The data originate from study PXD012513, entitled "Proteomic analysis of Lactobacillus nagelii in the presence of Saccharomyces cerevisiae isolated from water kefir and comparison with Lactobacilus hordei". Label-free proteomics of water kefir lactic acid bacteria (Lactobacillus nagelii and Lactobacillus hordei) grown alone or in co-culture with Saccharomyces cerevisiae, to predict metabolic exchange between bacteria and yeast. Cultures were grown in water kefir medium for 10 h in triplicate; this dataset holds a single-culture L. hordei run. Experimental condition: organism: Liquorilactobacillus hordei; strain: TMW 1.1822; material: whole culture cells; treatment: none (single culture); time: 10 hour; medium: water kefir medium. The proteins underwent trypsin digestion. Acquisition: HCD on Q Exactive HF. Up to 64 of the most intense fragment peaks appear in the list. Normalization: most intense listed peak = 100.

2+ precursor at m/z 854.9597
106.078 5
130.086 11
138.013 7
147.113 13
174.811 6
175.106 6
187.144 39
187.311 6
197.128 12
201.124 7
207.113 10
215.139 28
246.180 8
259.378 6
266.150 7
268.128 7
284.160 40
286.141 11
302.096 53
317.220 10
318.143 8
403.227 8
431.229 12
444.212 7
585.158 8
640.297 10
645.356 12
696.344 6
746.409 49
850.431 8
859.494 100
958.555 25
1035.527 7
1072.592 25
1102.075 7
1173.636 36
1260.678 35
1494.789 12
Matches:
1. ITSFSTNVLTNDVAVK, 0.99
PTMs: none; Chemical formula: C75H125N19O26; Theoretical neutral mass: 1707.9043 Da; Error: +0.3 ppm; Share of listed intensity explained: 74%; Bond coverage: 11 of 15; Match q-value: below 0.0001; From protein: ATP-dependent zinc metalloprotease FtsH (ftsH, A0A3S6QMJ7); Protein positions: 95-110; Protein's organism: Liquorilactobacillus hordei; Stretches of unproven order: I1-T2, S3-F4, N11-V13
Assigned peaks:
y1	147.113
y2	246.180
y3	317.220
y6	645.356
y7	746.409
y8	859.494
y9	958.555
y10	1072.592
y11	1173.636
y12	1260.678
y14	1494.789
b2	215.139
b8	850.431
y1-NH3	130.086
b2-H2O	197.128
b3-H2O	284.160
b4-H2O	431.229
a2	187.144
internal DVA	286.141
internal LTND	444.212